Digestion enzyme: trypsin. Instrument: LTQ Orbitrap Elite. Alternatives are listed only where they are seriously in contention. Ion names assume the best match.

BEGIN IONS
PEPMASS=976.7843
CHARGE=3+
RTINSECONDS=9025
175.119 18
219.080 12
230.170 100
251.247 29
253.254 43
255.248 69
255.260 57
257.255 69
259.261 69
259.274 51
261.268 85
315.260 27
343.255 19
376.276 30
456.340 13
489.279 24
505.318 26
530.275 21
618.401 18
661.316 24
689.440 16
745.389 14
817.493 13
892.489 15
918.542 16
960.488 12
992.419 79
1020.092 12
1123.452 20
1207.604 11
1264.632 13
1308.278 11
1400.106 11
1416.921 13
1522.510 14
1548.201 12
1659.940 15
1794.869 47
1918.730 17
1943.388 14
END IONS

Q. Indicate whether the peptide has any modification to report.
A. Yes; a TMT 6/10/11-plex tag on the N-terminus, carbamidomethylation on C15 and a TMT 6/10/11-plex tag on K22.

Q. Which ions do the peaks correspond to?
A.
  376.276 y1
  505.318 y2
  618.401 y3
  689.440 y4
  817.493 y5
  918.542 y6
  1264.632 y9
  530.275 b3
  661.316 b4
  992.419 b7
  1123.452 b8
  230.170 whole tag

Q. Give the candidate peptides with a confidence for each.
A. [+229.1629]-NADMSEDMQQDAVDC[+57.0215]ATQALEK[+229.1629]
Confidence in the match: 0.99
Other possibilities: nothing close

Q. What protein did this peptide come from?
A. Dynein light chain (AM593_10804, A0A409V788), residues 18 to 39 (other genes whose proteins hold it: 1).